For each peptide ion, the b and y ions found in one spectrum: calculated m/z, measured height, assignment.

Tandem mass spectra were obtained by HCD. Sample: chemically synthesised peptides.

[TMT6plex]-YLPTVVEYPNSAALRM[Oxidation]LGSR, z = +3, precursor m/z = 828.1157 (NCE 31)
393.234/80(b1) 506.318/100(b2)
726.375/40(y13²⁺) 803.486/40(b5)
989.015/80(y18²⁺) 1031.597/60(b7)
1045.557/20(y19²⁺) 1194.661/20(b8)

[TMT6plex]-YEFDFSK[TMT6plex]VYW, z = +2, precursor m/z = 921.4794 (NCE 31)
393.234/17(b1) 522.276/26(b2)
669.345/10(b3) 688.369/59(b7²⁺)
737.903/100(b8²⁺) 784.371/72(b4)
819.434/93(b9²⁺) 824.487/9(y4)
911.519/11(y5) 931.440/14(b5)
1018.472/8(b6) 1058.587/45(y6)
1173.614/13(y7) 1320.683/31(y8)
1449.725/20(y9) 1474.798/5(b8)

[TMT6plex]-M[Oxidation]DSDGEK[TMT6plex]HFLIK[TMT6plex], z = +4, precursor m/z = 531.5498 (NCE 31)
245.184/1(y2²⁺) 375.260/4(y4²⁺)
376.276/54(y1) 415.281/15(y6³⁺)
443.789/10(y5²⁺) 458.896/77(b8³⁺)
477.303/57(y8³⁺) 489.360/100(y2)
492.233/6(b2) 507.918/52(b9³⁺)
544.656/10(y10³⁺) 545.613/35(b10³⁺)
582.998/4(y11³⁺) 583.308/8(b11³⁺)
602.444/97(y3) 619.310/67(b7²⁺)
622.418/4(y6²⁺) 687.840/39(b8²⁺)
694.292/22(b4) 715.450/3(y8²⁺)
749.512/36(y4) 751.313/3(b5)
817.916/2(b10²⁺) 880.356/6(b6)
886.571/2(y5)

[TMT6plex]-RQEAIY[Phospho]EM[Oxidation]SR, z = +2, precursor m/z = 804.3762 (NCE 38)
175.119/100(y1) 262.151/62(y2)
386.271/76(b1) 409.186/12(y3)
414.250/16(b5²⁺) 514.330/19(b2)
535.765/20(b6²⁺) 600.287/26(b7²⁺)
643.372/56(b3) 714.410/29(b4)
827.494/18(b5) 965.380/6(y7)
1070.523/7(b6) 1199.566/16(b7)

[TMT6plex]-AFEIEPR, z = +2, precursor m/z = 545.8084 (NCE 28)
175.119/6(y1) 272.172/100(y2)
301.207/5(b1) 448.276/2(b2)
514.298/7(y4) 577.318/14(b3)
690.402/6(b4) 790.409/2(y6)
819.445/44(b5)

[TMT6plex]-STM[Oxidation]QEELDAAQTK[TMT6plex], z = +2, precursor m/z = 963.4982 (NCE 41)
317.202/75(b1) 376.276/100(y1)
418.250/69(b2) 477.323/88(y2)
565.285/8(b3) 605.382/45(y3)
676.419/38(y4) 693.344/4(b4)
747.456/72(y5) 822.386/6(b5)
862.483/21(y6) 951.429/7(b6)
975.567/14(y7) 1104.610/7(y8)
1179.540/4(b8) 1233.652/6(y9)
1361.711/2(y10)

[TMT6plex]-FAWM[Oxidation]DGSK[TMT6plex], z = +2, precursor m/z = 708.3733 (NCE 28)
376.276/13(y1) 377.239/46(b1)
448.276/47(b2) 463.308/5(y2)
520.329/100(y3) 634.355/24(b3)
635.356/22(y4) 781.390/5(b4)
782.392/10(y5) 896.417/27(b5)
953.439/1(b6) 968.471/9(y6)
1039.508/8(y7) 1040.471/4(b7)

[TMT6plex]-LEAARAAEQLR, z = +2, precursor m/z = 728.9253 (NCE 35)
175.119/100(y1) 288.203/8(y2)
343.254/28(b1) 385.740/4(b5²⁺)
416.262/46(y3) 422.243/2(y7²⁺)
456.777/3(b7²⁺) 457.762/3(y8²⁺)
472.297/36(b2) 493.281/42(y9²⁺)
521.298/17(b8²⁺) 543.334/14(b3)
545.304/4(y4) 557.802/6(y10²⁺)
585.327/24(b9²⁺) 614.371/10(b4)
616.341/8(y5) 641.869/33(b10²⁺)
687.378/25(y6) 770.472/10(b5)
841.509/4(b6) 843.480/2(y7)
985.554/9(y9) 1041.589/23(b8)
1114.596/4(y10) 1169.648/8(b9)
1282.732/25(b10)

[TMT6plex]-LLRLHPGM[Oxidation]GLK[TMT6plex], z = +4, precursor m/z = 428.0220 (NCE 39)
288.199/4(b5³⁺) 306.723/13(b3²⁺)
320.550/3(b6³⁺) 339.557/13(b7³⁺)
343.254/5(b1) 363.265/4(b4²⁺)
376.276/89(y1) 388.569/3(b8³⁺)
424.249/2(y6²⁺) 431.795/100(b5²⁺)
456.338/3(b2) 480.321/4(b6²⁺)
489.360/10(y2) 508.832/26(b7²⁺)
546.381/21(y3) 582.350/3(b8²⁺)
610.860/4(b9²⁺) 725.523/2(b4)
750.438/1(y5) 862.582/2(b5)

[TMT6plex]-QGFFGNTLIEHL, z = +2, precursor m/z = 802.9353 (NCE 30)
269.161/100(y2) 358.229/13(b1)
398.203/37(y3) 415.250/4(b2)
511.287/13(y4) 562.319/11(b3)
624.372/2(y5) 709.387/11(b4)
737.388/20(b11²⁺) 766.409/7(b5)
880.451/11(b6) 981.499/22(b7)
1094.583/30(b8) 1207.667/22(b9)
1336.710/33(b10)